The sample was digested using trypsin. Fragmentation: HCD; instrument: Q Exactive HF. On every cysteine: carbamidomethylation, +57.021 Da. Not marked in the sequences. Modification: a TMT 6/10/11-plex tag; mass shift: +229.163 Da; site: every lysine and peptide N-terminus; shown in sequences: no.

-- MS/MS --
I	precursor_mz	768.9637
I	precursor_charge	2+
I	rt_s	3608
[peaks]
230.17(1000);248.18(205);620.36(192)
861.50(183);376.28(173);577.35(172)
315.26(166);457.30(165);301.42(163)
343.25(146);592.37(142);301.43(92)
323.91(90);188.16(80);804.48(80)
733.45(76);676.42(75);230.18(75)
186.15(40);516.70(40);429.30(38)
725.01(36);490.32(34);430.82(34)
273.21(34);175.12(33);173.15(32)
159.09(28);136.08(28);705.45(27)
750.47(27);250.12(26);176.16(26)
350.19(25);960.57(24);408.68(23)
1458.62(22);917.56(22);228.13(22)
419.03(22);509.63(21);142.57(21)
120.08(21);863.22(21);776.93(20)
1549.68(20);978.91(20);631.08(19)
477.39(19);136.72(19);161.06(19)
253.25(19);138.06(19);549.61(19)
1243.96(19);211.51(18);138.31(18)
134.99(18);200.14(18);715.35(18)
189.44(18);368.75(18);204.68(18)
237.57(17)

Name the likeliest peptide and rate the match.
LNYIQVSNK (prob. 0.99)

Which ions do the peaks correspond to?
136.08 [imm(Y)], 230.17 [tag ion], 315.26 [a1+], 343.25 [b1+], 376.28 [y1+], 429.30 [a2+], 457.30 [b2+], 490.32 [y2+], 577.35 [y3+], 592.37 [a3+], 620.36 [b3+], 676.42 [y4+], 705.45 [a4+], 733.45 [b4+], 804.48 [y5+], 861.50 [b5+], 917.56 [y6+], 960.57 [b6+]

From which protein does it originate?
Double zinc ribbon and ankyrin repeat-containing protein 1 (Dzank1, Q8C008), residues 555 to 563.

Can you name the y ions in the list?
y1, y2, y3, y4, y5 and y6.